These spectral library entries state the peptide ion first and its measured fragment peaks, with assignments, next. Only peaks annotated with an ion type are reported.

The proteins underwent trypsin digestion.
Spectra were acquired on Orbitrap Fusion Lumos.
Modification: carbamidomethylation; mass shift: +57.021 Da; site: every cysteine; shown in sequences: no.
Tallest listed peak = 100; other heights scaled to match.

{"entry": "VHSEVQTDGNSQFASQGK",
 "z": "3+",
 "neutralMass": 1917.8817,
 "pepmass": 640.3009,
 "mz": [637.328, 552.277, 490.261, 419.223, 237.134, 453.210, 680.336, 852.417, 204.134, 748.364, 216.097, 217.082, 120.080, 129.102, 1154.512, 101.071, 435.196, 765.385, 332.194, 781.385, 110.071, 524.284, 534.260, 314.181, 1067.483, 363.165, 324.167, 1138.514, 315.166, 953.437, 1006.449, 130.086, 198.086, 896.403, 936.414, 274.104, 1023.494, 225.097, 259.105, 147.113, 199.071, 374.689, 172.071, 662.330],
 "intensity": [100, 68, 61, 53, 51, 43, 42, 36, 36, 24, 17, 17, 16, 16, 14, 14, 14, 13, 13, 13, 13, 12, 12, 10, 9, 9, 9, 9, 9, 8, 7, 7, 6, 6, 6, 6, 6, 5, 5, 5, 5, 5, 5, 5],
 "ion": ["y6", "b5", "y5", "y4", "b2", "b4", "b6", "y8", "y2", "y7-17", "internal-SQ", "internal-SE", "immonium F", "y1-18", "b11", "immonium Q", "b4-18", "y7", "y3", "b7", "immonium H", "a5", "b5-18", "y3-18", "b10", "internal-SQF", "b3", "y11", "y3-17", "b9", "y10-17", "y1-17", "internal-SQ-18", "b8", "b9-17", "internal-TDG", "y10", "internal-HS", "internal-GNS", "y1", "internal-SE-18", "y7-17^2+", "internal-GN", "b6-18"]}
Certainty: 99%

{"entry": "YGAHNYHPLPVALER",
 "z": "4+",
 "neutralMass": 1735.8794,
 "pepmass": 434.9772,
 "mz": [843.350, 1025.492, 488.282, 1053.487, 815.356, 417.245, 940.401, 175.119, 304.161, 684.402, 136.075, 169.133, 183.149, 587.348, 110.071, 706.294, 287.134, 1150.539, 157.133, 197.127, 543.232, 268.165, 158.092, 211.144, 286.151, 185.128, 221.092, 215.138, 552.231, 243.134, 625.302, 400.219, 678.296, 429.187, 415.169],
 "intensity": [100, 90, 71, 54, 47, 41, 27, 26, 25, 21, 18, 16, 12, 10, 10, 9, 8, 5, 5, 5, 4, 4, 4, 3, 3, 3, 3, 3, 3, 2, 2, 2, 2, 2, 2],
 "ion": ["b7", "a9", "y4", "b9", "a7", "y3", "b8", "y1", "y2", "y6", "immonium Y", "internal-PV-28", "internal-PL-28", "y5", "immonium H", "b6", "y2-17", "b10", "internal-AL-28", "internal-PV", "b5", "internal-PVA", "y1-17", "internal-PL", "y2-18", "internal-AL", "b2", "internal-LE-28", "internal-HNYH", "internal-LE", "b11^2+", "y3-17", "a6", "b4", "internal-HNY"]}
Certainty: 99%